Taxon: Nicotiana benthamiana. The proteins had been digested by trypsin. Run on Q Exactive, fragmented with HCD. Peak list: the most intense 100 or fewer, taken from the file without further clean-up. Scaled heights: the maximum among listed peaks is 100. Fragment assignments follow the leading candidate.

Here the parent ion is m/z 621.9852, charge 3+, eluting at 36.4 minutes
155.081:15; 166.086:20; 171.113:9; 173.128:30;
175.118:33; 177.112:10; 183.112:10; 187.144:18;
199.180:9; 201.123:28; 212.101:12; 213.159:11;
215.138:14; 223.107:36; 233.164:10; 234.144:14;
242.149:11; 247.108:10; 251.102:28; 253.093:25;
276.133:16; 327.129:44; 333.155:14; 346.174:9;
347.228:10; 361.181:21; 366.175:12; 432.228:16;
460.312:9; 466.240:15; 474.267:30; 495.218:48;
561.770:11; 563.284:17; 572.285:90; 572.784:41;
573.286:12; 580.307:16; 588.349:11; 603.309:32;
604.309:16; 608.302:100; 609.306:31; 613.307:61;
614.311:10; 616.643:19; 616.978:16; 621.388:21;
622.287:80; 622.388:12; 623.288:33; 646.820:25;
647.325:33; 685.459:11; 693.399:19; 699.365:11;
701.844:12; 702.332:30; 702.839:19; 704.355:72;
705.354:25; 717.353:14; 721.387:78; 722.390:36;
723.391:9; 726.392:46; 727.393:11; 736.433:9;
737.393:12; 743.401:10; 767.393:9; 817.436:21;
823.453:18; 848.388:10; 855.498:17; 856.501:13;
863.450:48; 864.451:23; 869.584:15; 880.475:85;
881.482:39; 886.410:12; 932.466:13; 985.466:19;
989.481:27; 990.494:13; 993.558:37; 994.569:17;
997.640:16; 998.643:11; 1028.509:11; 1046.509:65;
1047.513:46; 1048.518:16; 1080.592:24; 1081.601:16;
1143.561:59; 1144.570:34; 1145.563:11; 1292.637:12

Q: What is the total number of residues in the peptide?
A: 17 residues.

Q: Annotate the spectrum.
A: b5 = 608.30 | y11++ = 572.29 | b6 = 721.39 | y6 = 704.36 | y10 = 1046.51 | y11 = 1143.56 | b4 = 495.22 | y10 13C = 1047.51 | internal PGGD = 327.13 | y11++ 13C = 572.78 | b6 13C = 722.39 | y11 13C = 1144.57 | y1 = 175.12 | y5 = 603.31 | b5 13C = 609.31 | y4 = 474.27 | y9 = 989.48 | b2 = 253.09 | y6 13C = 705.35 | y3 = 361.18 | y7 = 817.44 | y11-H2O++ = 563.28 | y10 13C2 = 1048.52 | y5 13C = 604.31 | a5 = 580.31 | b3 = 366.18 | internal PGG = 212.10 | y11++ 13C2 = 573.29 | y10-H2O = 1028.51 | b6 13C2 = 723.39

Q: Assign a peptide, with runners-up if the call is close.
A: HDLELLPGGDLTEIGER
Match probability: 99%

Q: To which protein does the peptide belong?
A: ABC-type xenobiotic transporter (LOC104223734, A0A1U7WH12, Nicotiana sylvestris), residues 721 to 737; it is shared, with other genes numbering 3.

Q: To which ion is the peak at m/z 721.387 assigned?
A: What appears at m/z 721.387 is b6, namely the first 6 residues (HDLELL), charge 1+.

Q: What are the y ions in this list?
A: y1, y3, y4, y5, y6, y7, y9, y10 and y11.

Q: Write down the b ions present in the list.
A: b2, b3, b4, b5 and b6.